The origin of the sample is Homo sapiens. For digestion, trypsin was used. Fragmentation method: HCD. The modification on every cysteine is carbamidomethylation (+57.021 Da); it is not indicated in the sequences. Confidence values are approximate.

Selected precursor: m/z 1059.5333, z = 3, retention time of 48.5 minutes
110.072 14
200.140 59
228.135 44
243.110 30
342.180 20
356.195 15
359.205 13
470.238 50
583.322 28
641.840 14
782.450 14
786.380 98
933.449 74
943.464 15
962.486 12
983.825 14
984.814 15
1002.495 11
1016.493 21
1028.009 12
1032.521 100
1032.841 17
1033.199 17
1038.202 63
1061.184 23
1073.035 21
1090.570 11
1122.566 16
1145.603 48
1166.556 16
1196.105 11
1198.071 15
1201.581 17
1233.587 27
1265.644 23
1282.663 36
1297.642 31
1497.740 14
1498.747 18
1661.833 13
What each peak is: 110.072 (imm H), 200.140 (a2+), 228.135 (b2+), 243.110 (internal NQ), 342.180 (b3+), 356.195 (internal INQ), 470.238 (b4+), 583.322 (b5+), 641.840 (y10++), 782.450 (b7+), 786.380 (y6+), 933.449 (y7+), 983.825 (y24+++), 1016.493 (b17++), 1032.521 (y8+), 1038.202 (prec-CH4SO+++), 1073.035 (b18++), 1122.566 (b19++), 1145.603 (y9+), 1196.105 (b20++), 1198.071 (y19++), 1201.581 (y20-CH4SO++), 1233.587 (y20++), 1265.644 (y10-NH3+), 1282.663 (y10+), 1297.642 (y21++), 1498.747 (b13-H2O+)
Putative peptide: NINQIKAYISM[Oxidation]HSYSQHIVFPYSYTR
How sure: fairly confident
Alternatives: -
PTMs: oxidation on M11
Formula: C145H214N38O41S
Monoisotopic mass: 3175.5549 Da
Cleavages seen: 11 of 25
Taxon: Homo sapiens
Order taken from the database: N1-I2, Y8-Q16, P21-R26